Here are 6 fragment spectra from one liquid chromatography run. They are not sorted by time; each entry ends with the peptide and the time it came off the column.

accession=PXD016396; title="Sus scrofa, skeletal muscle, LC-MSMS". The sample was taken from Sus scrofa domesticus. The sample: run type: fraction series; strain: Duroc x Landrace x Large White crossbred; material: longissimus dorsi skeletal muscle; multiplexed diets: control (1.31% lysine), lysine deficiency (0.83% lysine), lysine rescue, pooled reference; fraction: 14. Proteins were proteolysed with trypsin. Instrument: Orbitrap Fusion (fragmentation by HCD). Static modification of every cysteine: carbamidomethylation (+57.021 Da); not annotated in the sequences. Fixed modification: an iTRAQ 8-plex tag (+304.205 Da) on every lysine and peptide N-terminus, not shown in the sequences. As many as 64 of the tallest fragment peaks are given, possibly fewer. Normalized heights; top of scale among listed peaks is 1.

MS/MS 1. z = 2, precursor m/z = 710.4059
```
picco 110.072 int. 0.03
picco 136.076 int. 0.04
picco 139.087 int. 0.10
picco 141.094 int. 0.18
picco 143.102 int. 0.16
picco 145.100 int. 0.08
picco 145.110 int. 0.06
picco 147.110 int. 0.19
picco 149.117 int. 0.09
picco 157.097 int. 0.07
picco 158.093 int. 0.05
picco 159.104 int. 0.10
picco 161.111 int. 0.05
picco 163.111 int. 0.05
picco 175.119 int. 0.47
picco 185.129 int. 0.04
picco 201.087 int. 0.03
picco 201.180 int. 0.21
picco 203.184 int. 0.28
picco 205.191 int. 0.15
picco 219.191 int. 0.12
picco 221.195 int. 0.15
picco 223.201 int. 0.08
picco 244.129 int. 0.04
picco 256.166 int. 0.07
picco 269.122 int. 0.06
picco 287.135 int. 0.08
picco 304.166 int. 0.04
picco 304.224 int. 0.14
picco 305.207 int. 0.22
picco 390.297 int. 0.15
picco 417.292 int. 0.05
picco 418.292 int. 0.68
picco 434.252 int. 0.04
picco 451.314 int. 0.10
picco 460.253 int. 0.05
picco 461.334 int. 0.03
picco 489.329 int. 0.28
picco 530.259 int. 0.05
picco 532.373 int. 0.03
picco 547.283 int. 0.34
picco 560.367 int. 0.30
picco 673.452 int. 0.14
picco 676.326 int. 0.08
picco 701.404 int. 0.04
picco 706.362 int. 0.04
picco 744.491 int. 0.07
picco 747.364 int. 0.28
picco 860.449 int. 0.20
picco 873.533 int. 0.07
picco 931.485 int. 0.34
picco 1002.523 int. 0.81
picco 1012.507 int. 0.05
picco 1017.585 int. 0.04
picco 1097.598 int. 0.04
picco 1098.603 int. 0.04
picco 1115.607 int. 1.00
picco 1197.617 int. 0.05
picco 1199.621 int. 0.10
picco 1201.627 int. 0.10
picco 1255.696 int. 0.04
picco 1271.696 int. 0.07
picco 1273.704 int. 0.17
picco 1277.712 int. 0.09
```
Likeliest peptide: LAAIAESGVER, almost certain
Marked peaks: int GV 157.097, y_1-NH3 158.093, y_1 175.119, int AI 185.129, int AE 201.087, int SGV 244.129, int AAI 256.166, y_2-NH3 287.135, y_2 304.166, a_1 390.297, b_1 418.292, y_4 460.253, a_2 461.334, b_2 489.329, y_5-NH3 530.259, a_3 532.373, y_5 547.283, b_3 560.367, b_4 673.452, y_6 676.326, precursor-H2O++ 701.404, b_5 744.491, y_7 747.364, y_8 860.449, b_6 873.533, y_9 931.485, y_10 1002.523, b_8 1017.585
Elution time: 53.1 minutes

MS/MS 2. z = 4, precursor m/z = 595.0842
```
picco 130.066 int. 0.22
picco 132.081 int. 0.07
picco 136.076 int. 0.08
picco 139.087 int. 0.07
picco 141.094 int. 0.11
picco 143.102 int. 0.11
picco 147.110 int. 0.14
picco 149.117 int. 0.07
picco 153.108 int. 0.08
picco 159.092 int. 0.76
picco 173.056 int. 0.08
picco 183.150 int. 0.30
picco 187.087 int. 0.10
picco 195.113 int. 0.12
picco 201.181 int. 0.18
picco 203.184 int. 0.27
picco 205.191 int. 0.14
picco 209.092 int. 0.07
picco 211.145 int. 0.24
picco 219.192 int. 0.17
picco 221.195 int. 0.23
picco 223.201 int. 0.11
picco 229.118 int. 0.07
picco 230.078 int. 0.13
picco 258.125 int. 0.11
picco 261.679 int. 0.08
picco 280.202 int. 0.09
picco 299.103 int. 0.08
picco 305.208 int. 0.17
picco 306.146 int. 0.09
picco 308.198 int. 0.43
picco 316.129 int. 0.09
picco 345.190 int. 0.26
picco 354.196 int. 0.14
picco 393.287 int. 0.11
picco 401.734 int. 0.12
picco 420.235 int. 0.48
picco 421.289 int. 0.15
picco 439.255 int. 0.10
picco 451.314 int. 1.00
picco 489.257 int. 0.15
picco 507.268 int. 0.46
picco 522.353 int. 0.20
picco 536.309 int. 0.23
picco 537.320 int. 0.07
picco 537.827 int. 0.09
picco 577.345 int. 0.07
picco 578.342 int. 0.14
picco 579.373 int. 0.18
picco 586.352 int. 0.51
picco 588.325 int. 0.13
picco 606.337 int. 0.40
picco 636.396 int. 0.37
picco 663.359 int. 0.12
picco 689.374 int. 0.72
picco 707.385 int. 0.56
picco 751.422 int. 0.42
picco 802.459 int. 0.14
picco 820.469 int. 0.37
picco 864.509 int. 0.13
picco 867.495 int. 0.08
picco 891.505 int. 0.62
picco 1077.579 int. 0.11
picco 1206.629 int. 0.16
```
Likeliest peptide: DSVTLAWEPPLIDGGAK, almost certain
Marked peaks: W immonium 159.092, int DG 173.056, int PL-CO 183.150, int PP 195.113, int PL 211.145, int ID 229.118, int DGG 230.078, int AW 258.125, y_2++ 261.679, int PPL 308.198, int WE 316.129, b_1 420.235, int PLID 439.255, y_1 451.314, b_2-H2O 489.257, b_2 507.268, y_2 522.353, int PPLID 536.309, y_8++ 537.827, y_9-H2O++ 577.345, a_3 578.342, y_3 579.373, y_9++ 586.352, b_3-H2O 588.325, b_3 606.337, y_4 636.396, b_4-H2O 689.374, b_4 707.385, y_5 751.422, b_5-H2O 802.459, b_5 820.469, y_6 864.509, b_6 891.505, b_7 1077.579, b_8 1206.629
Elution time: 63.0 minutes

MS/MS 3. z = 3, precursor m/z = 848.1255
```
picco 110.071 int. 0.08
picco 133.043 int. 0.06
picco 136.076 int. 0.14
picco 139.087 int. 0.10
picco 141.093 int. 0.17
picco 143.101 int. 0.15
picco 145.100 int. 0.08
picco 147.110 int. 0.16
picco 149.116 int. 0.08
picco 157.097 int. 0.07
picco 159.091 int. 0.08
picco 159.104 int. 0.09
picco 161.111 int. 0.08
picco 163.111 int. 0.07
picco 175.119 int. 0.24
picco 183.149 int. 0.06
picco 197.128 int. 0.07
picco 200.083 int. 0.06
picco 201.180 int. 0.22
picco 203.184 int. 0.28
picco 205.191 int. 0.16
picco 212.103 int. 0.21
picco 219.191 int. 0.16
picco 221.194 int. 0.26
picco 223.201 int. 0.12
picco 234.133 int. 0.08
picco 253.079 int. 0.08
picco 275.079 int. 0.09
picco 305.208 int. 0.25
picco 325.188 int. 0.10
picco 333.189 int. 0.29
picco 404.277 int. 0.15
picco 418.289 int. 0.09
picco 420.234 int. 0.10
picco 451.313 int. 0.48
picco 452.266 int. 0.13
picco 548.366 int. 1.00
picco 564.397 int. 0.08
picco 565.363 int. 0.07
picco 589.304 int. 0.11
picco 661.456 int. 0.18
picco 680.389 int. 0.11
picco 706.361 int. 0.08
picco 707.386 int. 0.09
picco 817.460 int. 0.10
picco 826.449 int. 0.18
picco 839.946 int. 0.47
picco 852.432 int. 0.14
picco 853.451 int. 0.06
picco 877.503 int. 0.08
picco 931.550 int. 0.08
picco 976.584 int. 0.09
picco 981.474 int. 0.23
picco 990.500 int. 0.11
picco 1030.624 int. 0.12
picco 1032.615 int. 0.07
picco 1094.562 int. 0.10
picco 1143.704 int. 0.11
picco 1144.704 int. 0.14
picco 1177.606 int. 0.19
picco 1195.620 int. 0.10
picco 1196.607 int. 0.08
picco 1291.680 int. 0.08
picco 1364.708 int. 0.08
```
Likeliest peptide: FLDGDELTLADCNLLPK, almost certain
Marked peaks: C(cam) immonium 133.043, y_1 451.313, y_2 548.366, b_2 565.363, y_3 661.456, b_3 680.389, b_5 852.432, b_6 981.474, b_7 1094.562, b_8-H2O 1177.606, b_8 1195.620
Elution time: 66.4 minutes

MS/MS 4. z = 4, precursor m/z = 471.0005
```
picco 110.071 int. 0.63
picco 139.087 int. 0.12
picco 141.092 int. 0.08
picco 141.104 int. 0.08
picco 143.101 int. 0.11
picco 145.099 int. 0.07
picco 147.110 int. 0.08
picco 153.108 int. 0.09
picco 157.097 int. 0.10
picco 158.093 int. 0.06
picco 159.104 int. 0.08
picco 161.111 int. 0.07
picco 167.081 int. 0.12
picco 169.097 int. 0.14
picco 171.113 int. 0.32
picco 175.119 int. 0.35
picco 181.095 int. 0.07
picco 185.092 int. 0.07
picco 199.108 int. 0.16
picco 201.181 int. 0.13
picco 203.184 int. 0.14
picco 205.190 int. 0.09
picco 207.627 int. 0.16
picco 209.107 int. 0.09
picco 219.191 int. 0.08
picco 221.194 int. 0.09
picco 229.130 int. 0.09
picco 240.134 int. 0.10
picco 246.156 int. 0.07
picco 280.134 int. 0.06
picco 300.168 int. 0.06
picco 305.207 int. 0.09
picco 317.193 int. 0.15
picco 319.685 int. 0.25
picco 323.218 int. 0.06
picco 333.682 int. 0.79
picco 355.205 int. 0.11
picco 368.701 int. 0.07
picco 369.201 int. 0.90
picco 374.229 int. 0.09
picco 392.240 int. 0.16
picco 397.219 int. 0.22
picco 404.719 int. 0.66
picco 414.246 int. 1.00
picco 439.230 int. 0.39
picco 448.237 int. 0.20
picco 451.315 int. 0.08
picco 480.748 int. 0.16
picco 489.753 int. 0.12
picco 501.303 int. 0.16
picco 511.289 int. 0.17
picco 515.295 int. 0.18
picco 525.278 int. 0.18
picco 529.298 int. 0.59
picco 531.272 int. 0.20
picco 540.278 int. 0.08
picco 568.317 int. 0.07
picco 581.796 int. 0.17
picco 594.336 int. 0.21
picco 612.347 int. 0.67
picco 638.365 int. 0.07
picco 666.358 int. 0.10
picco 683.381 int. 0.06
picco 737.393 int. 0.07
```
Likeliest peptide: SHHAASTTTAPTPAAR, almost certain
Marked peaks: H immonium 110.071, y_1-NH3 158.093, int AP 169.097, int PT-CO 171.113, y_1 175.119, int PT-H2O 181.095, int PT 199.108, y_4++ 207.627, y_2-NH3 229.130, int PAA 240.134, y_2 246.156, y_3-NH3 300.168, y_3 317.193, b_3++ 333.682, b_4++ 369.201, b_1 392.240, y_4-NH3 397.219, b_5++ 404.719, y_4 414.246, b_6-H2O++ 439.230, b_6++ 448.237, b_7-H2O++ 489.753, a_2 501.303, b_2-H2O 511.289, y_5 515.295, b_2 529.298, b_8-H2O++ 540.278, y_6-H2O 594.336, y_6 612.347, a_3 638.365, b_3 666.358, y_7 683.381, b_4 737.393
Elution time: 10.7 minutes

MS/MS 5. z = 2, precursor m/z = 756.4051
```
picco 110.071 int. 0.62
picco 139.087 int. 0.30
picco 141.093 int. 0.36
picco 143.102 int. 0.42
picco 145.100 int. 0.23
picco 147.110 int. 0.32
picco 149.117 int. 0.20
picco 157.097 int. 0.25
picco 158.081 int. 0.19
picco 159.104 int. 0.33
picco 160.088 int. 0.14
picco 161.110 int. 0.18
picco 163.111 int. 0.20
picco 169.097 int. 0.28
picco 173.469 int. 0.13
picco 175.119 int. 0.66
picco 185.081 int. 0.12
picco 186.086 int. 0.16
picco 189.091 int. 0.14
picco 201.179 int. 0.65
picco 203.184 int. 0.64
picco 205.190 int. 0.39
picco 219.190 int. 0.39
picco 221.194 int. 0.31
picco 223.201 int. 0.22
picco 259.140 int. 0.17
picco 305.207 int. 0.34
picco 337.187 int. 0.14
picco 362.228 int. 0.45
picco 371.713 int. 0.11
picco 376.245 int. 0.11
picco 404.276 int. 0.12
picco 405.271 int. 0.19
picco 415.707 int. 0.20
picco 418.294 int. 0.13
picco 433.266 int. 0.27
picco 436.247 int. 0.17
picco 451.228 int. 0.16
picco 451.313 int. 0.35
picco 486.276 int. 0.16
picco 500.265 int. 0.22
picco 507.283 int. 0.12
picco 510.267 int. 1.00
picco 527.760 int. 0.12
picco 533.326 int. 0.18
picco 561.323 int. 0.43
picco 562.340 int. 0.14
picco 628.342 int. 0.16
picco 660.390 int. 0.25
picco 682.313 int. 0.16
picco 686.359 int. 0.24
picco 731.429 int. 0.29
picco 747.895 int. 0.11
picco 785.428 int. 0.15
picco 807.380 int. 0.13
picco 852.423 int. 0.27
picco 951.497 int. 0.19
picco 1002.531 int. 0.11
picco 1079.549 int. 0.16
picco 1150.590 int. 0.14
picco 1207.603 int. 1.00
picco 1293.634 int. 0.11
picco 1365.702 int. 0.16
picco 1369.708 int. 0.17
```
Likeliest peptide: GAQVAVGDSFTR, almost certain
Marked peaks: y_1 175.119, y_2-NH3 259.140, b_1 362.228, a_2 405.271, b_2 433.266, y_4 510.267, a_3 533.326, b_3 561.323, b_4 660.390, y_6 682.313, b_5 731.429, precursor-NH3++ 747.895, y_8 852.423, y_9 951.497, y_10 1079.549, y_11 1150.590
Elution time: 38.5 minutes

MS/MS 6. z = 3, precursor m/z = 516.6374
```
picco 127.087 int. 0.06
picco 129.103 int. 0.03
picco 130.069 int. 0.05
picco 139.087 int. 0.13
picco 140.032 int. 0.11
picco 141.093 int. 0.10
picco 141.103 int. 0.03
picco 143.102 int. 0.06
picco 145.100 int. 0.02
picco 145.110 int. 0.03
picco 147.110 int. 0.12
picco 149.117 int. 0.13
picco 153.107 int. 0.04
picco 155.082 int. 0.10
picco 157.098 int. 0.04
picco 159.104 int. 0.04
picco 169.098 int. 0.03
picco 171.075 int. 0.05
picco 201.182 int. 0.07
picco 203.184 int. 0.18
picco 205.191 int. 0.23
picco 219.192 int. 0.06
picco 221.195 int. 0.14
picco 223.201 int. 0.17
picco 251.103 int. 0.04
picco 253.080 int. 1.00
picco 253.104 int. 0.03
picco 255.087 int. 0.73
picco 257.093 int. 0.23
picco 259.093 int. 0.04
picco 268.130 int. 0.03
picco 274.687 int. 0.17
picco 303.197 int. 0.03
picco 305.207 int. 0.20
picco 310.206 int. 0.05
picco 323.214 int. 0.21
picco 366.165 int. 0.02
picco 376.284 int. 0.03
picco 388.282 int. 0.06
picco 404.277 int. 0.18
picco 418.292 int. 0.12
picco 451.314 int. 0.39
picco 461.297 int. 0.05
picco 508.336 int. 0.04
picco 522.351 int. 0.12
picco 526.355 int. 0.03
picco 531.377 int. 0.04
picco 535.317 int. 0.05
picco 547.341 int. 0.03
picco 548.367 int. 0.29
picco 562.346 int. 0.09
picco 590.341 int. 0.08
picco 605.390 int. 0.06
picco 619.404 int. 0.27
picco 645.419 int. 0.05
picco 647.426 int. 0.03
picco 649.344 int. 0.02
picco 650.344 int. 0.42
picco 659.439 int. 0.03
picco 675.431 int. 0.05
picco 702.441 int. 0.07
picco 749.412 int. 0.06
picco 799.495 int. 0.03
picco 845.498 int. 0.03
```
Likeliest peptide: VMDVPGPPK, almost certain
Marked peaks: y_2++ 274.687, y_3++ 323.214, a_1 376.284, b_1 404.277, y_1 451.314, b_2 535.317, y_2 548.367, y_3 645.419, b_3 650.344, y_4 702.441, b_4 749.412, y_5 799.495
Elution time: 42.9 minutes